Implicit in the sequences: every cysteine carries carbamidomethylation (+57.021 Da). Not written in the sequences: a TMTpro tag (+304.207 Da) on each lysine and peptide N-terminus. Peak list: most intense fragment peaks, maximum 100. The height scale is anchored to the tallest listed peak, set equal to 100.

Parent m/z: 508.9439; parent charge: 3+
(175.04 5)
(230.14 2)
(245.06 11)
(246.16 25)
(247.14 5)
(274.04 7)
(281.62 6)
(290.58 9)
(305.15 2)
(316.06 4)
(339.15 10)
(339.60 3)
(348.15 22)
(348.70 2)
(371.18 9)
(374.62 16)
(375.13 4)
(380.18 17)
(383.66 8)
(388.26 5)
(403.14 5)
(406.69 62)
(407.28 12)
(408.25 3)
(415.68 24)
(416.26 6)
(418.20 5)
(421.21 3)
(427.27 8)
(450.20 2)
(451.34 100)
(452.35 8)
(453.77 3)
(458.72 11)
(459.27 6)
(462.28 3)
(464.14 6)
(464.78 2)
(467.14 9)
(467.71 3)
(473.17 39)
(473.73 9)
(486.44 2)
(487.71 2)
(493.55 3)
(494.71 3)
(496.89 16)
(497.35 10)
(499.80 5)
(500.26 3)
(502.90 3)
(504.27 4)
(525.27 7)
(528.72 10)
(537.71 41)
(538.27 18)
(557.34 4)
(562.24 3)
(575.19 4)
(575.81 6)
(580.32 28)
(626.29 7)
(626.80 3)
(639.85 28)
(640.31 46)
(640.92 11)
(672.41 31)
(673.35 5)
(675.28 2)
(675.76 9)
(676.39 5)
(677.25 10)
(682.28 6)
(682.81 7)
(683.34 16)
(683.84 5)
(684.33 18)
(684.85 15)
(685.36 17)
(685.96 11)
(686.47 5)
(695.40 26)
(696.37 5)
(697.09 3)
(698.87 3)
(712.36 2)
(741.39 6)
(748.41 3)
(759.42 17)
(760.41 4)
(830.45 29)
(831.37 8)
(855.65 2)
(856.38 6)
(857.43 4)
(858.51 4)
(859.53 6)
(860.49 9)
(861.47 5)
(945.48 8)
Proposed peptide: GYFSADEK
Est. probability: 99%
Modifications: only the fixed ones
Theoretical neutral mass: 1523.8117 Da
Precursor error: -1.2 ppm
Matched intensity: 47%
Bonds covered: 6 of 7
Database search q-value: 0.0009
Protein: Valine--tRNA ligase (valS, A0A291Q8K4)
Protein's organism: Streptomyces formicae
Stretches of unproven order: G1-Y2
What each peak is:
ion	m/z
b4-H2O++	371.18
b4++	380.18
y4++	383.66
b5-H2O++	406.69
b5++	415.68
y5++	427.27
y1	451.34
y1 M+1	452.35
b6++	473.17
a2	497.35
b2	525.27
b7-H2O++	528.72
b7++	537.71
y2	580.32
b3	672.41
b3 M+1	673.35
y3	695.40
y3 M+1	696.37
b4	759.42
b4 M+1	760.41
b5	830.45
b5 M+1	831.37
b6	945.48

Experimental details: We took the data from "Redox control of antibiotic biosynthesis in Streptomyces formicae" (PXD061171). Origin (species): Streptomyces formicae. Proteolysis was carried out with trypsin. The instrument was Orbitrap Eclipse, and the fragmentation method was CID. The fragment scans are low resolution (about ±0.5 m/z).